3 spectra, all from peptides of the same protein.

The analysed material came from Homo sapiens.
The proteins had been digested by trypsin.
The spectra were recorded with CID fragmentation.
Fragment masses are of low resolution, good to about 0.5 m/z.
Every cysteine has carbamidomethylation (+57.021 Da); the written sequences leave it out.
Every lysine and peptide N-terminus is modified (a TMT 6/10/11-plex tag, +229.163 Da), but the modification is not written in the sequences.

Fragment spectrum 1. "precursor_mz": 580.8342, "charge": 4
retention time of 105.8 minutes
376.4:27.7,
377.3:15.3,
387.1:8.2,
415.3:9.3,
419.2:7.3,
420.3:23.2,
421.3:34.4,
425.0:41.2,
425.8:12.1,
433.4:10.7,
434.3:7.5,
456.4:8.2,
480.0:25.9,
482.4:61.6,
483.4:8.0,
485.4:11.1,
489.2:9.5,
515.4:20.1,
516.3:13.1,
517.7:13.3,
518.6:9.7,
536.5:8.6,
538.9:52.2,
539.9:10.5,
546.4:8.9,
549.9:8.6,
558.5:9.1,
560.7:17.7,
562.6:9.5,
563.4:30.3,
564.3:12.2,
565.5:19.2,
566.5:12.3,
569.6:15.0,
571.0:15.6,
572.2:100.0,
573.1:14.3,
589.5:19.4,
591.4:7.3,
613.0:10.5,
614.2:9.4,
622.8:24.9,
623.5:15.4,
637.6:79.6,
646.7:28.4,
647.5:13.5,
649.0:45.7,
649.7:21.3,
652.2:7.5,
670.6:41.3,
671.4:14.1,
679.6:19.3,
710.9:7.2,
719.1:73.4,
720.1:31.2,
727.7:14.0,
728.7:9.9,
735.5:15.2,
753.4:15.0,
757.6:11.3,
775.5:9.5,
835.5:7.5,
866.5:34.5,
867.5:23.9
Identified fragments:
376.4 → y1
482.4 → y4^2
515.4 → b6^2
538.9 → y5^2
563.4 → b7-H2O^2
572.2 → b7^2
589.5 → y6^2
622.8 → b8^2
646.7 → y7^2
652.2 → b3
670.6 → b9-H2O^2
679.6 → b9^2
753.4 → b4
866.5 → b5
867.5 → b5 iso1
Peptide matches:
  QFFTLYNTLDDKK	99%

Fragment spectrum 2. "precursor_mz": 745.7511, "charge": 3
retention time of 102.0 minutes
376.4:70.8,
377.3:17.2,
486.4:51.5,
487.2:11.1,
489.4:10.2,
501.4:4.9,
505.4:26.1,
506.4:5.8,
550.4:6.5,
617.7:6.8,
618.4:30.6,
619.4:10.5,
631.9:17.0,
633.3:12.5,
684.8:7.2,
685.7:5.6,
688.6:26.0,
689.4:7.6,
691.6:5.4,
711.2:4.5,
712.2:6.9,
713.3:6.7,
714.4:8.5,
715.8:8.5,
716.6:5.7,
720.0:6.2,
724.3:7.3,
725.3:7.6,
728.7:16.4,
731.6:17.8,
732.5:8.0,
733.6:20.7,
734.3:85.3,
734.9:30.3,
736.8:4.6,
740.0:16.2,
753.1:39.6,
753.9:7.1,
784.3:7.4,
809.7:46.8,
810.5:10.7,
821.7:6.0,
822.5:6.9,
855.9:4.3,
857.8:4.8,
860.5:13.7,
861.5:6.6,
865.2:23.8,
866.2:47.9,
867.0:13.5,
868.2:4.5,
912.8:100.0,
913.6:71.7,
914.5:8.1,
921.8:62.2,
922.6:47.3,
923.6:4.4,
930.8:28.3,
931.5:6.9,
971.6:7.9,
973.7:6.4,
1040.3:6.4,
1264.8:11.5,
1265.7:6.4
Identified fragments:
376.4 → y1
377.3 → y1 iso1
486.4 → b6^2
501.4 → b2
505.4 → y2
506.4 → y2 iso1
550.4 → b7^2
618.4 → y3
619.4 → y3 iso1
631.9 → b8^2
633.3 → y8^2
688.6 → b9^2
714.4 → y4-NH3 or a4
731.6 → y4
732.5 → y4 iso1
740.0 → prec-H2O^3
753.1 → b10^2
809.7 → b11^2
860.5 → y5
861.5 → y5 iso1
866.2 → b12^2
921.8 → b13-H2O^2
930.8 → b13^2
971.6 → b6
973.7 → y6
1264.8 → y8
1265.7 → y8 iso1
Peptide matches:
  RDQLNDQYLELLEK	99%

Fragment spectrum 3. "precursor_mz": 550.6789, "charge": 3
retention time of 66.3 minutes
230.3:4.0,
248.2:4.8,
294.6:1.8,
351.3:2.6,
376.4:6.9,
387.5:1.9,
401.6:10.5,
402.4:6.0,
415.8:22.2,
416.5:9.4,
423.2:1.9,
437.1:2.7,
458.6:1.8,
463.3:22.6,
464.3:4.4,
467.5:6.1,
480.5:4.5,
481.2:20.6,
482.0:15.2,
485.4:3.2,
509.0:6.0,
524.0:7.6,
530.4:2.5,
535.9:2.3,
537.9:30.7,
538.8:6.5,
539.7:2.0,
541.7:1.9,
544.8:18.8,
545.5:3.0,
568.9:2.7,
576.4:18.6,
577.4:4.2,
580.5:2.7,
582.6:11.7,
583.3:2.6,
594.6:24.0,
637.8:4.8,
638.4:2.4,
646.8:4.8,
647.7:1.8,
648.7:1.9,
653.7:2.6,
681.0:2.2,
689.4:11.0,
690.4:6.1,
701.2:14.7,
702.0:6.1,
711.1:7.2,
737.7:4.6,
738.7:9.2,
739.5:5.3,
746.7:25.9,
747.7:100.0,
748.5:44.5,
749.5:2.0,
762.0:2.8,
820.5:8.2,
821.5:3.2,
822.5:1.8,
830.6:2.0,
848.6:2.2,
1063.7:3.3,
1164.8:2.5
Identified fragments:
351.3 → b2^2
376.4 → y1
415.8 → b3^2
463.3 → y2
464.3 → y2 iso1
481.2 → b4^2
537.9 → b5^2
544.8 → prec-H2O^3
576.4 → y3
577.4 → y3 iso1
594.6 → b6^2
637.8 → b7^2
689.4 → y4
690.4 → y4 iso1
820.5 → y5
821.5 → y5 iso1
1063.7 → y7
Peptide matches:
  KNEMLLSK	99%

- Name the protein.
  Coiled-coil domain-containing protein 93 (CCDC93, Q567U6).

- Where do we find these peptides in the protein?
  QFFTLYNTLDDKK (517-529), RDQLNDQYLELLEK (588-601), KNEMLLSK (618-625).

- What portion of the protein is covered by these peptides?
  They cover 35 of 631 residues (6%).